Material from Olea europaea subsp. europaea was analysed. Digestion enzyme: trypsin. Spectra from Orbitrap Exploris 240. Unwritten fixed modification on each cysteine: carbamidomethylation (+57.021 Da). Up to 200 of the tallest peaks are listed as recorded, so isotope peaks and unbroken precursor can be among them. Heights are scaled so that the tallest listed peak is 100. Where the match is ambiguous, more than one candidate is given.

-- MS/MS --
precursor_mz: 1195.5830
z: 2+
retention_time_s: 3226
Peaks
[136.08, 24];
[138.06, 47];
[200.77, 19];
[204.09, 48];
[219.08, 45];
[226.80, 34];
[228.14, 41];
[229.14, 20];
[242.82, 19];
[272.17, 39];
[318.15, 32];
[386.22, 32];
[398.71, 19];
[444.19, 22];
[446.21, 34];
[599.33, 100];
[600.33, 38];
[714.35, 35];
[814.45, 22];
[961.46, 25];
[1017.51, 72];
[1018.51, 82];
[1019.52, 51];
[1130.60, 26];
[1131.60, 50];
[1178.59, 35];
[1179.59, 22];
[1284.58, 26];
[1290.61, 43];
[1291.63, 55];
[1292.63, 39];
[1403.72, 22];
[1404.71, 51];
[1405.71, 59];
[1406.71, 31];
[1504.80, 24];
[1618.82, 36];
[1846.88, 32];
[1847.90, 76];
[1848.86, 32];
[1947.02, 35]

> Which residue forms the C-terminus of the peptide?
Arginine, written R.

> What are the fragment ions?
272.17 is y2 +PR, 386.22 is y3 +N, 599.33 is y6 +GGV, 714.35 is y7 +D, 1017.51 is y10 +GFV, 1130.60 is y11 +L, 1290.61 is y12 +C, 1403.72 is y13 +L, 219.08 is b2 +SM, 318.15 is b3 +V, 446.21 is b4 +Q, 1848.86 is b17, 1018.51 is y10 13C, 1019.52 is y10 13C2

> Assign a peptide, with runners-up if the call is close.
SMVQVNNDVLCLGFVDGGVNPR
Confidence: very high, 99%
Lower-ranked matches: n/a

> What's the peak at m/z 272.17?
The peak at m/z 272.17 is assigned to y2, which represents the last 2 residues (PR), charge 1+.

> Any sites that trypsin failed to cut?
No site was missed.

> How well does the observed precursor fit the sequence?
The error is -0.2 ppm relative to the theoretical m/z of 1195.5832.

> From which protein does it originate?
Basic 7S globulin-like (OLEA9_A000462, A0A8S0VLB5), residues 369 to 390.